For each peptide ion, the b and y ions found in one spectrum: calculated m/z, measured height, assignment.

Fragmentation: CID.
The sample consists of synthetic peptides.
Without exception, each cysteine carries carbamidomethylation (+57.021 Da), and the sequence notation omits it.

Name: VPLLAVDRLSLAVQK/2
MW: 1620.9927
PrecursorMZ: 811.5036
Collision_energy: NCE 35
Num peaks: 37
275.171 10 y2
310.213 8 b3
374.240 14 y3
379.742 3 y7²⁺
423.297 9 b4
445.277 24 y4
489.311 5 b9²⁺
494.334 9 b5
515.306 16 y9²⁺
532.827 7 b10²⁺
558.361 15 y5
589.369 4 b11²⁺
593.402 8 b6
600.359 11 y11²⁺
624.887 34 b12²⁺
645.393 28 y6
656.901 15 y12²⁺
674.422 12 b13²⁺
708.429 46 b7
713.443 14 y13²⁺
738.451 21 b14²⁺
758.477 12 y7
761.969 42 y14²⁺
864.530 17 b8
914.578 70 y8
977.614 29 b9
1029.605 24 y9
1064.646 30 b10
1128.674 24 y10
1177.730 50 b11
1199.711 38 y11
1248.767 79 b12
1312.795 17 y12
1347.836 100 b13
1425.879 7 y13
1475.894 36 b14
1522.932 1 y14

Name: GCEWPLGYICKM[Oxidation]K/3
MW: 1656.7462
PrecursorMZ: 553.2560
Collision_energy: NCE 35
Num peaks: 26
218.059 7 b2
294.148 1 y2
347.102 5 b3
348.183 1 y5²⁺
422.243 2 y3
429.714 1 y6²⁺
458.225 1 y7²⁺
514.767 2 y8²⁺
533.181 4 b4
563.293 11 y9²⁺
582.274 1 y4
630.234 1 b5
656.333 40 y10²⁺
682.810 1 b11²⁺
695.358 1 y5
720.854 100 y11²⁺
743.318 1 b6
756.328 1 b12²⁺
800.340 1 b7
858.421 1 y6
915.443 1 y7
963.403 1 b8
1028.527 1 y8
1076.487 1 b9
1125.579 1 y9
1364.613 1 b11

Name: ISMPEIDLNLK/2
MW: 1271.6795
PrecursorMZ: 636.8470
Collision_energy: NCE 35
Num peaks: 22
201.123 2 b2
260.197 1 y2
332.164 2 b3
358.221 1 y6²⁺
374.240 2 y3
429.217 1 b4
471.269 39 y8²⁺
487.324 4 y4
536.789 77 y9²⁺
558.259 1 b5
580.305 1 y10²⁺
602.351 7 y5
671.343 1 b6
715.435 4 y6
786.370 2 b7
844.477 3 y7
899.454 2 b8
941.530 100 y8
1013.497 1 b9
1072.571 9 y9
1126.581 1 b10
1159.603 4 y10

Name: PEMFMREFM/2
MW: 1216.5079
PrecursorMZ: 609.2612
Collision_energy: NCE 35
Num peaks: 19
227.103 44 b2
297.127 9 y2
357.159 1 y5²⁺
358.143 21 b3
396.680 6 b6²⁺
426.169 1 y3
430.693 1 y6²⁺
461.202 16 b7²⁺
505.212 9 b4
534.736 66 b8²⁺
582.270 23 y4
636.252 5 b5
713.311 35 y5
792.353 11 b6
860.379 58 y6
921.396 25 b7
991.420 100 y7
1068.464 18 b8
1120.462 16 y8

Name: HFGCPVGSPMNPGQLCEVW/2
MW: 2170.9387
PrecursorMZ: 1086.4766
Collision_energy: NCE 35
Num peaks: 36
304.166 1 y2
342.156 1 b3
433.208 1 y3
502.187 9 b4
535.731 1 b10²⁺
593.239 6 y4
599.240 1 b5
641.279 1 b12²⁺
698.308 23 b6
706.323 6 y5
755.329 7 b7
790.361 5 b15²⁺
834.381 2 y6
842.361 43 b8
870.376 9 b16²⁺
891.403 1 y7
939.414 3 b9
988.456 91 y8
1070.455 24 b10
1102.499 13 y9
1184.498 100 b11
1233.539 1 y10
1281.550 2 b12
1330.592 41 y11
1338.572 4 b13
1417.624 6 y12
1466.630 20 b14
1474.645 22 y13
1573.714 1 y14
1579.714 21 b15
1670.766 8 y15
1739.745 4 b16
1830.797 1 y16
1868.788 2 b17
1887.819 1 y17
1967.856 1 b18

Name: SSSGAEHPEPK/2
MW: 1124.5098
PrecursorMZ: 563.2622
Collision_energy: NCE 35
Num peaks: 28
175.071 4 b2
244.166 59 y2
262.103 1 b3
304.164 1 y5²⁺
319.125 1 b4
328.635 1 b7²⁺
368.685 1 y6²⁺
373.208 5 y3
377.162 1 b8²⁺
390.162 6 b5
404.203 1 y7²⁺
432.714 17 y8²⁺
441.683 4 b9²⁺
470.261 71 y4
476.230 100 y9²⁺
490.209 7 b10²⁺
519.205 11 b6
519.746 19 y10²⁺
607.320 26 y5
656.263 57 b7
736.362 28 y6
753.316 4 b8
807.400 11 y7
864.421 35 y8
882.359 86 b9
951.453 19 y9
979.412 9 b10
1038.485 1 y10

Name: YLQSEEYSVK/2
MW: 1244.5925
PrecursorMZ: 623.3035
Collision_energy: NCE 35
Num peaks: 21
246.181 2 y2
277.155 27 b2
313.163 1 y5²⁺
333.213 11 y3
377.685 1 y6²⁺
405.213 19 b3
421.201 1 y7²⁺
485.230 38 y8²⁺
492.245 4 b4
496.277 14 y4
541.772 8 y9²⁺
621.288 1 b5
625.319 2 y5
750.330 4 b6
754.362 16 y6
841.394 96 y7
913.394 5 b7
969.452 100 y8
1000.426 2 b8
1082.536 6 y9
1099.494 3 b9

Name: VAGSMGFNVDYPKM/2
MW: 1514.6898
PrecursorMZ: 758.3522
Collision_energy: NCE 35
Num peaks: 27
278.153 6 y2
315.166 3 b4
375.206 58 y3
446.207 4 b5
503.228 2 b6
507.242 2 y8²⁺
535.752 4 y9²⁺
538.269 35 y4
601.273 4 y10²⁺
644.789 18 y11²⁺
650.297 14 b7
653.296 19 y5
673.299 19 y12²⁺
752.365 2 y6
764.340 1 b8
863.408 10 b9
866.408 17 y7
978.435 28 b10
1013.476 12 y8
1070.498 36 y9
1141.498 49 b11
1201.538 8 y10
1238.551 7 b12
1288.570 100 y11
1345.592 8 y12
1366.646 1 b13
1416.629 1 y13

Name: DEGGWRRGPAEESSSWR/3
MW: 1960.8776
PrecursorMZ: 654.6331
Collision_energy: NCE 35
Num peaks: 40
224.619 1 y3²⁺
245.077 11 b2
268.135 1 y4²⁺
302.098 4 b3
351.154 1 b6²⁺
359.120 3 b4
361.198 6 y2
376.172 1 y6²⁺
429.204 17 b7²⁺
440.693 4 y7²⁺
448.230 12 y3
476.212 3 y8²⁺
506.241 2 b9²⁺
524.738 11 y9²⁺
535.262 31 y4
541.760 8 b10²⁺
553.249 8 y10²⁺
606.281 56 b11²⁺
622.294 85 y5
631.300 24 y11²⁺
670.803 21 b12²⁺
701.300 29 b6
709.350 10 y12²⁺
751.337 56 y6
757.835 9 b14²⁺
801.351 53 b15²⁺
802.390 13 y13²⁺
830.901 14 y14²⁺
857.401 4 b7
859.411 3 y15²⁺
880.380 100 y7
894.390 60 b16²⁺
914.423 1 b8
951.417 12 y8
1011.476 1 b9
1048.469 12 y9
1105.491 15 y10
1211.555 1 b11
1340.598 1 b12
1601.694 1 b15

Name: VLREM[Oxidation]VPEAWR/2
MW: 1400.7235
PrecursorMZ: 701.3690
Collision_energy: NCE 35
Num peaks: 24
213.160 1 b2
323.173 1 b5²⁺
361.198 4 y2
369.261 16 b3
379.203 1 y6²⁺
421.234 2 b7²⁺
432.235 100 y3
498.303 14 b4
517.242 1 y8²⁺
521.273 2 b9²⁺
561.278 3 y4
595.293 9 y9²⁺
614.313 5 b10²⁺
645.339 6 b5
651.835 7 y10²⁺
658.331 55 y5
744.407 23 b6
757.399 13 y6
841.460 5 b7
904.435 13 y7
970.503 81 b8
1033.477 18 y8
1041.540 21 b9
1227.619 21 b10